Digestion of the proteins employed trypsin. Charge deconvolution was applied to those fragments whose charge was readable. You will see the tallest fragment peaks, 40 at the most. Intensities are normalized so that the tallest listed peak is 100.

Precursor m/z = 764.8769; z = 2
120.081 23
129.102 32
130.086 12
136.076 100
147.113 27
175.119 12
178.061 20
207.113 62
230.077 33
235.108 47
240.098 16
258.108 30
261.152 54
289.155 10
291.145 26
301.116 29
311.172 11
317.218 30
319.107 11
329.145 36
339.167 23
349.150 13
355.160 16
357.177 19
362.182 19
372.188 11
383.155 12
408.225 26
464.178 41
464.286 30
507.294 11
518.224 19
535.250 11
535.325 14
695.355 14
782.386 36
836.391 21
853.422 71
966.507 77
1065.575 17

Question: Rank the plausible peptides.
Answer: YANDVIASC(+57.02)AFGLK (confidence 99%)

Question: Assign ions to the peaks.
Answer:
136.08  Y immonium
966.51  y9
853.42  y8
207.11  a2
235.11  b2
464.18  b4
329.15  int(NDV)
782.39  y7
230.08  int(ND)
129.10  y1-H2O
464.29  y4
317.22  y3
301.12  int(AND)
147.11  y1
120.08  F immonium
836.39  y8-NH3
1065.58  y10
695.36  y6
535.33  y5
349.15  b3
130.09  y1-NH3
319.11  int(ASC(+57.02))

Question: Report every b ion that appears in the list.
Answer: b2, b3 and b4.

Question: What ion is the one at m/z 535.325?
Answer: The annotation at m/z 535.325 is y5, which stands for the last 5 residues (AFGLK), charge 1+.